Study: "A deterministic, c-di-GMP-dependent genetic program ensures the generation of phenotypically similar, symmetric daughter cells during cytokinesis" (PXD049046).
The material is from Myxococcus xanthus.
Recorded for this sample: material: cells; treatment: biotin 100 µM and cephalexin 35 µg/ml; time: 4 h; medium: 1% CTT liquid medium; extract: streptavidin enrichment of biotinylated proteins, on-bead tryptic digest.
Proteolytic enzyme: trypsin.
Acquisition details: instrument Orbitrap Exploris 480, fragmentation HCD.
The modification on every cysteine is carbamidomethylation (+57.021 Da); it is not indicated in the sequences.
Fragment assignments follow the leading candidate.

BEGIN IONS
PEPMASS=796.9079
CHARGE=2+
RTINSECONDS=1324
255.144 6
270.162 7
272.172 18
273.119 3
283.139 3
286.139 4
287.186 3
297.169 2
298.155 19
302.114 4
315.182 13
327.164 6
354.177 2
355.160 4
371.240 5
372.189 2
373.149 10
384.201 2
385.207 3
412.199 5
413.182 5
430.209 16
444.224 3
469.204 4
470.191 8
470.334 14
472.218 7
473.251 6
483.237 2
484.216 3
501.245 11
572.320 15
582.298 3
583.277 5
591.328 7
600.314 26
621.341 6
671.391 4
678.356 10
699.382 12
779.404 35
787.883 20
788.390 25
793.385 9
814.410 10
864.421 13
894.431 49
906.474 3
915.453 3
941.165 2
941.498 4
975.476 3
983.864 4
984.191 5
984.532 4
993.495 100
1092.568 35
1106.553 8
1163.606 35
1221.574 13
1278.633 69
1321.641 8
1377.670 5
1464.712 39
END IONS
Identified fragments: 255.144 = y2-NH3, 272.172 = y2, 286.139 = int DAV, 287.186 = a2, 297.169 = b2-H2O, 298.155 = b2-NH3, 302.114 = int WD, 315.182 = b2, 371.240 = y3, 373.149 = int WDA, 385.207 = int DAVV, 412.199 = b3-H2O, 413.182 = b3-NH3, 430.209 = b3, 472.218 = int WDAV, 473.251 = a4, 483.237 = b4-H2O, 484.216 = b4-NH3, 501.245 = b4, 572.320 = a5, 591.328 = y5, 600.314 = b5, 671.391 = a6, 678.356 = y6, 699.382 = b6, 779.404 = y7, 788.390 = p-NH3++, 814.410 = b7, 894.431 = y8, 915.453 = b8, 993.495 = y9, 1092.568 = y10, 1163.606 = y11, 1278.633 = y12, 1321.641 = b12, 1464.712 = y13
Plausible peptides:
* KWDAVVDTSGYVPR	very high, 99%
Molecular formula: C72H109N19O22; Theoretical neutral mass: 1591.7995 Da; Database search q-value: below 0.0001; Neutral mass: 1591.801 Da; Residues whose order the peaks leave open: G10-Y11, P13-R14